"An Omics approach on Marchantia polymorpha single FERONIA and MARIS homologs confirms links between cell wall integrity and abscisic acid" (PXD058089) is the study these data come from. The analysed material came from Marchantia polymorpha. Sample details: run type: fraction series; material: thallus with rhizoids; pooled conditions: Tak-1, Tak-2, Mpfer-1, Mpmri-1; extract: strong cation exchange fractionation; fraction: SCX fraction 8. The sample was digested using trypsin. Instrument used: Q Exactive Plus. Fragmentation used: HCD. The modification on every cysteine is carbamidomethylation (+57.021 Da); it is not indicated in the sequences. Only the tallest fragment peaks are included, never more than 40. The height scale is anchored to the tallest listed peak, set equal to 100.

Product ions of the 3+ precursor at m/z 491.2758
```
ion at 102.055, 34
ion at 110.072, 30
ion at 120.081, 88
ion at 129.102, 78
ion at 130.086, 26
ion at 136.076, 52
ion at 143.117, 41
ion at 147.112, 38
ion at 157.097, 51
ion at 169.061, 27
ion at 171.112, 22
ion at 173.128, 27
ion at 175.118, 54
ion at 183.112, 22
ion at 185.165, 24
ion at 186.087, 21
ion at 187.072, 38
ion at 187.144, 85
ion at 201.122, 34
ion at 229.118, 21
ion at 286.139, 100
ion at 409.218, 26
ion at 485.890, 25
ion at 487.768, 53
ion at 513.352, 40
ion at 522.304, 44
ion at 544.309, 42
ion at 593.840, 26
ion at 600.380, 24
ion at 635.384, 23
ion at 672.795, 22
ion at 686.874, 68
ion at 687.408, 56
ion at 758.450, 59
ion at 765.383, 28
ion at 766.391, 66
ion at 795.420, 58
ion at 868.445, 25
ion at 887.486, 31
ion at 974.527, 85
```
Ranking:
- VGEVLSEASSPLRK | 99%
Mods: none
Mass error: +0.9 ppm
Backbone bonds with an ion: 11 of 13
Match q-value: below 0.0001
Source protein: Import inner membrane translocase subunit (MARPO_0158s0020, A0A2R6W474)
Species: Marchantia polymorpha
Neutral mass: 1470.806 Da
Matched peaks: 102.055 immonium E; 129.102 a2; 130.086 y1-NH3; 147.112 y1; 157.097 b2; 169.061 int GE-H2O; 173.128 int LS-CO; 183.112 int LS-H2O; 187.072 int GE; 201.122 int LS; 229.118 int EV; 286.139 b3; 487.768 y9 2+; 513.352 y4; 544.309 y10 2+; 593.840 y11 2+; 600.380 y5; 686.874 y13 2+; 687.408 y6; 758.450 y7; 887.486 y8; 974.527 y9